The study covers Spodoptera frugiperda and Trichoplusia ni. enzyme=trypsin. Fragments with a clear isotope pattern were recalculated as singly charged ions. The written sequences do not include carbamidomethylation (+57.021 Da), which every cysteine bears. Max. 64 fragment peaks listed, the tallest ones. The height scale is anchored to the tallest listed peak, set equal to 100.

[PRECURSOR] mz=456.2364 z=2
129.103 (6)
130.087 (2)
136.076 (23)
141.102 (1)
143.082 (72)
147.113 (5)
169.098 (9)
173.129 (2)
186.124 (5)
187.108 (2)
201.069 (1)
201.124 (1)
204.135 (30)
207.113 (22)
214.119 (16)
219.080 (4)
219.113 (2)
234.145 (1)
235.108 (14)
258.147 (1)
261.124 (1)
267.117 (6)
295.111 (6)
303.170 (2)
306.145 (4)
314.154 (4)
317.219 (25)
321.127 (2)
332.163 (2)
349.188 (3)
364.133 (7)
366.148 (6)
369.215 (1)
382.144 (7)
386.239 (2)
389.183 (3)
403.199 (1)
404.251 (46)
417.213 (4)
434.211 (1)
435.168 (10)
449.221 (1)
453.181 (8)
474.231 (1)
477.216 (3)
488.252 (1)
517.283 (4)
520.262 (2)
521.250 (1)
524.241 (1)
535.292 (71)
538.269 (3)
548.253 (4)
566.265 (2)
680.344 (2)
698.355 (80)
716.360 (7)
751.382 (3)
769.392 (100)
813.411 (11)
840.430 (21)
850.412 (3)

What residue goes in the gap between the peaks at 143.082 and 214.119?
For a gap of 71.037, the match is alanine (A), with residue mass 71.037.

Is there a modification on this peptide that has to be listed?
Modifications to report: none.

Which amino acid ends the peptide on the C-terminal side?
Lysine, i.e. K.

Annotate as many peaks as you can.
  147.113 y_1
  204.135 y_2
  317.219 y_3
  404.251 y_4
  535.292 y_5
  698.355 y_6
  769.392 y_7
  840.430 y_8
  143.082 b_2
  214.119 b_3
  129.103 y_1-H2O
  130.087 y_1-NH3
  187.108 y_2-NH3
  386.239 y_4-H2O
  517.283 y_5-H2O
  680.344 y_6-H2O
  751.382 y_7-H2O
  186.124 a_3
  173.129 SL-CO internal
  201.069 MS-H2O internal
  201.124 SL internal
  207.113 AY-CO internal
  219.080 MS internal
  235.108 AY internal
  258.147 SLG internal
  267.117 YM-CO internal
  295.111 YM internal
  306.145 AAY internal
  314.154 MSL-H2O internal
  332.163 MSL internal
  364.133 YMS-H2O internal
  366.148 AYM internal
  382.144 YMS internal
  389.183 MSLG internal
  453.181 AYMS internal
  136.076 imm(Y)

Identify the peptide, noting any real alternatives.
1. AAAYMSLGK - almost certain

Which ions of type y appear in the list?
y1, y2, y3, y4, y5, y6, y7 and y8.

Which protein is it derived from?
protein-serine/threonine phosphatase (SFRICE_011467, A0A2H1WF28, Spodoptera frugiperda), residues 94 to 102; it is shared, with other genes numbering 2.

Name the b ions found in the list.
b2 and b3.

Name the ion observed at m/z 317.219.
The signal at m/z 317.219 is annotated y_3: the last 3 residues (LGK), charge 1+.